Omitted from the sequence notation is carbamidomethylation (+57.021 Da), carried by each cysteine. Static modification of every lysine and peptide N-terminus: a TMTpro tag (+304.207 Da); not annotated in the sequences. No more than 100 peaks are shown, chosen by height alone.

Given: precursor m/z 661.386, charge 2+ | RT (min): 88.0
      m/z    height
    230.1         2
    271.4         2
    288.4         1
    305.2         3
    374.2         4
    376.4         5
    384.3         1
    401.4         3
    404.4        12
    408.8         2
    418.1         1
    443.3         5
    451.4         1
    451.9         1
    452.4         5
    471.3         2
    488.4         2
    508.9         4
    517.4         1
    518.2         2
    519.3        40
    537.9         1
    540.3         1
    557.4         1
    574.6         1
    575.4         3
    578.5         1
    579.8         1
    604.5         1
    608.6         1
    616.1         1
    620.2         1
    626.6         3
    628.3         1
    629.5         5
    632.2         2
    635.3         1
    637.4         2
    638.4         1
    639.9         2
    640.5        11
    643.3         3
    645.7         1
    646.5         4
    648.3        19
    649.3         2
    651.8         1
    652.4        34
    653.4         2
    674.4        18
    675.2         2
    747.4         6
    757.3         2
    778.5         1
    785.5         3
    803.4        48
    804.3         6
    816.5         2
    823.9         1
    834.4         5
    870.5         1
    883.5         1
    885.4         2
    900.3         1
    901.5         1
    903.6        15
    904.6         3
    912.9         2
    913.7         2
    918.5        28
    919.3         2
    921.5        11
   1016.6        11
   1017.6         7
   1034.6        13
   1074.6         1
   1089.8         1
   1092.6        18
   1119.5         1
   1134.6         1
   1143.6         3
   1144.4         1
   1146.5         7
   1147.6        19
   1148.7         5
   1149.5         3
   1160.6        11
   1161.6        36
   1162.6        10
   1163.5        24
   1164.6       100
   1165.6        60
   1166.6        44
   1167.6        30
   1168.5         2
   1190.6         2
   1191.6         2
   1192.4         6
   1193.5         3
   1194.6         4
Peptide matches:
  VDEVSSLLR, probability 0.99
PTMs: only the fixed ones
Explained intensity: 39%
Bond coverage: 8 of 8
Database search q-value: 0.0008
Specificity: one end was not made by the enzyme
Stretches of unproven order: none
What each peak is: 803.4 (y7); 519.3 (b2); 652.4 (p-H2O++); 918.5 (y8); 648.3 (b3); 1147.6 (b8); 674.4 (y6); 903.6 (b6-H2O); 1034.6 (b7); 404.4 (b1); 921.5 (b6); 1016.6 (b7-H2O); 747.4 (b4); 804.3 (y7 iso1); 376.4 (a1); 834.4 (b5); 1148.7 (b8 iso1); 904.6 (b6-H2O iso1); 785.5 (y7-H2O); 575.4 (y5); 816.5 (b5-H2O); 919.3 (y8 iso1); 675.2 (y6 iso1); 649.3 (b3 iso1)

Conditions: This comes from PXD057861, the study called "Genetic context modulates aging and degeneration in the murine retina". The material is from Mus musculus. Sample conditions: material: retina; mixed conditions: nine mouse strains at 4, 12 and 18 months, both sexes, plus pooled carrier channel. Proteins were proteolysed with trypsin. Data were collected with CID fragmentation on Orbitrap Eclipse. Low-resolution MS/MS; allow 0.5 m/z on fragment masses.